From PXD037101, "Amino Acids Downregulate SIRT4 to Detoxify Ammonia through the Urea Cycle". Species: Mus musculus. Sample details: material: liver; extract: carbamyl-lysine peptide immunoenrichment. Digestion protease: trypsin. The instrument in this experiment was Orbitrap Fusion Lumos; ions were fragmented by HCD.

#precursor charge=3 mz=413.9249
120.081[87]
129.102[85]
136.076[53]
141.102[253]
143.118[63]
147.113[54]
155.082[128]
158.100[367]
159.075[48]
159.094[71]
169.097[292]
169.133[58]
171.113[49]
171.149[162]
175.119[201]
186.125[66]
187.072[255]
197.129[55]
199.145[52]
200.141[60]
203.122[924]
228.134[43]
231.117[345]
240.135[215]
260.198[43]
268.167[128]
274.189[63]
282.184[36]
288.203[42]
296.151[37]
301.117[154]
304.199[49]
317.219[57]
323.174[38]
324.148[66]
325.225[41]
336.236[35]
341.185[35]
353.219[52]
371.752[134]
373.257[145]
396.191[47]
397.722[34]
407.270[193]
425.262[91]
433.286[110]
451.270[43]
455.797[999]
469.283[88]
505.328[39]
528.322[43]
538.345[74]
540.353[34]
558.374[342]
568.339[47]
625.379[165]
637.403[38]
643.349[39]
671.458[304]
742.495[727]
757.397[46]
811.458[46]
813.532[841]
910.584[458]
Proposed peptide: MVVPAALK[+57.0215]VVR, 90%
PTMs: carbamidomethylation on K8
Molecular formula: C56H102N16O13S
Calculated monoisotopic mass: 1238.7533 Da
Precursor mass error: -0.3 ppm
Intensity explained: 71%
Bond coverage: 9 of 10
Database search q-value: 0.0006
Observed mass: 1238.753 Da
Residues the ladder does not order: M1-V2
Interpreted peaks: int. PA-CO (141.102); int. PA (169.097); int. VP-CO (169.133); int. VV-CO (171.149); y1 (175.119); int. VP (197.129); int. VV (199.145); a2 (203.122); b2 (231.117); int. PAA (240.135); int. VPA (268.167); y2 (274.189); y8+++ (304.199); y5++ (336.236); int. PAAL (353.219); y6++ (371.752); y3 (373.257); y7++ (407.270); y8++ (455.797); y9++ (505.328); y4 (558.374); int. PAALK[+57.0215]V (637.403); y5 (671.458); y6 (742.495); y7 (813.532); y8 (910.584)